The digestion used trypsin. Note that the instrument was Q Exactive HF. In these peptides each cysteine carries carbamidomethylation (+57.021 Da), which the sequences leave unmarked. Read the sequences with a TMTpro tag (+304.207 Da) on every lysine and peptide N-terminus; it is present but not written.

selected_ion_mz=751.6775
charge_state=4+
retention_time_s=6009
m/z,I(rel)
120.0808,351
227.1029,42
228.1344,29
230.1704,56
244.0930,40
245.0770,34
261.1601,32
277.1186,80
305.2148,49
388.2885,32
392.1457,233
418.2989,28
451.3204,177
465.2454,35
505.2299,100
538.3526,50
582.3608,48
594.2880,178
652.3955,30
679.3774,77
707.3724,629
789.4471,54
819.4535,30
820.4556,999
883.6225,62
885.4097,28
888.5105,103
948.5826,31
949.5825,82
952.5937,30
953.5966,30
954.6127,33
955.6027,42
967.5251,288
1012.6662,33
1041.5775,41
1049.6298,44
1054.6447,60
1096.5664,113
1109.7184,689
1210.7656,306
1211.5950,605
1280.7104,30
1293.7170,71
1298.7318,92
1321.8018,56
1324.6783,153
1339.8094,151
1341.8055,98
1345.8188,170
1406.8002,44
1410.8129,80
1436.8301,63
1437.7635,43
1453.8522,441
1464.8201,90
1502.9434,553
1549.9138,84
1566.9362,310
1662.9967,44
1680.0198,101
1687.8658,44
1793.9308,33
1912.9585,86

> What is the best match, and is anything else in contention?
CEILFEDLLLNETPEKK
Reliability: confident, 99%

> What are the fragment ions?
{"120.0808": "Imm-F", "227.1029": "int(PE)", "228.1344": "int(LN)", "244.0930": "int(NE)", "245.0770": "int(ED)", "261.1601": "int(LF)", "277.1186": "int(FE)", "305.2148": "whole tag", "392.1457": "int(FED)", "451.3204": "y1", "465.2454": "b1", "505.2299": "int(LFED)", "594.2880": "b2", "679.3774": "a3", "707.3724": "b3", "820.4556": "b4", "883.6225": "y2", "967.5251": "b5", "1012.6662": "y3", "1096.5664": "b6", "1109.7184": "y4", "1210.7656": "y5", "1211.5950": "b7", "1321.8018": "y6-H2O", "1324.6783": "b8", "1339.8094": "y6", "1436.8301": "y7-NH3", "1437.7635": "b9", "1453.8522": "y7", "1549.9138": "y8-NH3", "1566.9362": "y8", "1662.9967": "y9-NH3", "1680.0198": "y9", "1793.9308": "b12"}

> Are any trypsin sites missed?
1 left uncut: after K16.

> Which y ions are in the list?
y1, y2, y3, y4, y5, y6, y7, y8 and y9.